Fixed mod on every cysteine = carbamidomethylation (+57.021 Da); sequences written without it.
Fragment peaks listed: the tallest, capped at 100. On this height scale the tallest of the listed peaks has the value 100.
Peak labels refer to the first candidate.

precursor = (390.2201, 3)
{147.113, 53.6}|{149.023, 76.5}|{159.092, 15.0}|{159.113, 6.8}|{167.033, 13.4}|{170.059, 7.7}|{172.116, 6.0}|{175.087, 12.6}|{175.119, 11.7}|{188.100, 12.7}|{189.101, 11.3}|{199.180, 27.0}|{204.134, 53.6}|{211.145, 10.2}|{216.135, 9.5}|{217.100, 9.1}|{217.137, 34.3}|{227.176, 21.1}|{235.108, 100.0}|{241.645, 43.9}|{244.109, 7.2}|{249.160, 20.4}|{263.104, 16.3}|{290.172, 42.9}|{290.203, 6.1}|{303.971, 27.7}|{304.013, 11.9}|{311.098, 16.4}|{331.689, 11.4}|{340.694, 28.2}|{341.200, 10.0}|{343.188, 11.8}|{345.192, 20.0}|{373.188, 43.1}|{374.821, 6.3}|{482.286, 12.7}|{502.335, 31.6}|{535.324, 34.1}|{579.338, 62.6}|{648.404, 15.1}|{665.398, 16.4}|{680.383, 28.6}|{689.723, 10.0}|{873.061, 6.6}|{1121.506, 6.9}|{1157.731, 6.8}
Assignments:
235.108: a2
579.338: y5
241.645: y4++
290.172: y5++
680.383: y6
340.694: y6++
263.104: b2
482.286: y4
175.119: y1
331.689: y6-H2O++
Possible peptides:
1) DFLITPHVAR: 0.99
Mods: none | Chemical formula: C54H85N15O14 | Theoretical neutral mass: 1167.6400 Da | Mass error: -1.3 ppm | Cleavages seen: 5 of 9 | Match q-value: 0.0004

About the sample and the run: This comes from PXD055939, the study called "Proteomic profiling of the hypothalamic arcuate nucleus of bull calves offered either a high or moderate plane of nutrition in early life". Species of origin: Bos taurus. Sample conditions: material: hypothalamic arcuate nucleus. Digestion was done with trypsin. Spectra were acquired by HCD fragmentation; the instrument was Q Exactive HF.